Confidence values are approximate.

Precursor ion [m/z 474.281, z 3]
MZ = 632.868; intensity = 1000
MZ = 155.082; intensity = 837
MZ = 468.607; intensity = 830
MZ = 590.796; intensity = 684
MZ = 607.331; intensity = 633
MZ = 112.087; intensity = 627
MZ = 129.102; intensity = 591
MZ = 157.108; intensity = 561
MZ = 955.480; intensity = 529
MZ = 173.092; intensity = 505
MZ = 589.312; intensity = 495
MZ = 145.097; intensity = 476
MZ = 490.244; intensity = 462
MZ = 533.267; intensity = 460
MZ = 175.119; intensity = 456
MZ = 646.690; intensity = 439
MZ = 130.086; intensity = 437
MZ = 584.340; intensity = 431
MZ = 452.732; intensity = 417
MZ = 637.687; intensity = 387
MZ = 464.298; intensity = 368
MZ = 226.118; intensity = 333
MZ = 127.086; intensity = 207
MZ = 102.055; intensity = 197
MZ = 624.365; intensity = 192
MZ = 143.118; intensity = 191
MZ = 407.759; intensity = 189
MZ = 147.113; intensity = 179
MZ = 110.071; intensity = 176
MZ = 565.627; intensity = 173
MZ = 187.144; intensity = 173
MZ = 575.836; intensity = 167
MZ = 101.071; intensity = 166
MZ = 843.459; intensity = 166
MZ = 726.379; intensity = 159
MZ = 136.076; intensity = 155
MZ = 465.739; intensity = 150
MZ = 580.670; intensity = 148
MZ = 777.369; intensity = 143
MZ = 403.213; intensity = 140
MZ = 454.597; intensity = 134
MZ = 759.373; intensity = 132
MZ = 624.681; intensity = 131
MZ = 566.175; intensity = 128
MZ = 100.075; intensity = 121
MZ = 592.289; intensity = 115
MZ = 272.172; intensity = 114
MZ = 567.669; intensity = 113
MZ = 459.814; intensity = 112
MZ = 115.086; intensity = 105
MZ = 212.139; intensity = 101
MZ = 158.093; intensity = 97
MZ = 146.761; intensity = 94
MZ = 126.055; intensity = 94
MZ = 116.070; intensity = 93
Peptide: RPPLPPRPTHPR
How sure: very strong, 99%
Bond coverage: 6 of 11; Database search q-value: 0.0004; Protein: Target of Nesh-SH3 (ABI3BP, Q7Z7G0); Protein positions: 699-710; Organism: Homo sapiens; Residues whose order the peaks leave open: P3-L4, P5-R7, P8-H10
Fragment ions: 110.071 -> imm H | 112.087 -> imm R-NH3 | 157.108 -> y1-H2O | 158.093 -> y1-NH3 | 175.119 -> y1 | 272.172 -> y2 | 407.759 -> b7^2 | 464.298 -> b4 | 468.607 -> precursor-NH3^3 | 584.340 -> y10^2 | 607.331 -> y5 | 632.868 -> y11^2 | 843.459 -> y7-NH3
Probable co-eluting peptide: ATAPQTQHVSPMR/3 at m/z 475.24, with 173.092 -> b2 | 403.213 -> y3 | 490.244 -> y4 | 589.312 -> y5 | 955.480 -> y8

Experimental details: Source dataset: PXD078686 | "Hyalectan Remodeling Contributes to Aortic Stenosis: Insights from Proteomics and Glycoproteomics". The origin of the sample is Homo sapiens. Recorded for this sample: material: aortic valve leaflet; extract: 4 M guanidine hydrochloride extract (core matrisome), deglycosylated. Protease: trypsin. Fragmentation: HCD; instrument: Q Exactive HF.